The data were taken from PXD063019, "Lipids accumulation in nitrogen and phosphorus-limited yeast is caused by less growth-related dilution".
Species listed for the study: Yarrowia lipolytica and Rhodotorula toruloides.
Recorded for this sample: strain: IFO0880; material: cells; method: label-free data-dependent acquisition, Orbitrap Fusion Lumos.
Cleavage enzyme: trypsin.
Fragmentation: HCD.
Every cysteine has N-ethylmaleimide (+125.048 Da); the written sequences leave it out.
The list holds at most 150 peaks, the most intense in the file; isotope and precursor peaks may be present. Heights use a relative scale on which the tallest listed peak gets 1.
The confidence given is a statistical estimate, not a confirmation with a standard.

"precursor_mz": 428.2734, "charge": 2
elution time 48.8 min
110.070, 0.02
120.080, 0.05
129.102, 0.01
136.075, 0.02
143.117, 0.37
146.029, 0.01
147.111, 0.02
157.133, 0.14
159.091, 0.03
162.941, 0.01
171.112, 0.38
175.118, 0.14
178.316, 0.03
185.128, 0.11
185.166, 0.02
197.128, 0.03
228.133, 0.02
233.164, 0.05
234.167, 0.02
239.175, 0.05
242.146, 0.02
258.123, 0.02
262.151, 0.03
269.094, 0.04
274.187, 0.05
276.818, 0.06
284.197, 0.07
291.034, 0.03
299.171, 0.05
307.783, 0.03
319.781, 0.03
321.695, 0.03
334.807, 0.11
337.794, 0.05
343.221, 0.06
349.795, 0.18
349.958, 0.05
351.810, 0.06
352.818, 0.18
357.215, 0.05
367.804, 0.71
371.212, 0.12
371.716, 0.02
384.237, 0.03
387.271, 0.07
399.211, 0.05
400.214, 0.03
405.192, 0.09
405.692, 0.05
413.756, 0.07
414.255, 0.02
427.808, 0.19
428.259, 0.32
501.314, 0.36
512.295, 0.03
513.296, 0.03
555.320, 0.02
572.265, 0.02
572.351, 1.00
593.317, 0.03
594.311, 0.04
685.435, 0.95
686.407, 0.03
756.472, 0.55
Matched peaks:
572.351,y5+
685.435,y6+
756.472,y7+
171.112,b2+
143.117,a2+
501.314,y4+
175.118,y1+
157.133,AI-CO internal
185.128,AI internal
387.271,y3+
284.197,b3+
343.221,y6++
274.187,y2+
299.171,IAN internal
228.133,NI internal
555.320,y5-NH3+
Candidate: VAIANIVR, 0.99
PTMs: none
Elemental formula: C38H70N12O10
Monoisotopic mass: 854.5338 Da
Error: -1.8 ppm
Intensity explained: 57%
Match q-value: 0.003
Neutral mass: 854.532 Da
Peptide ends: one end was not made by the enzyme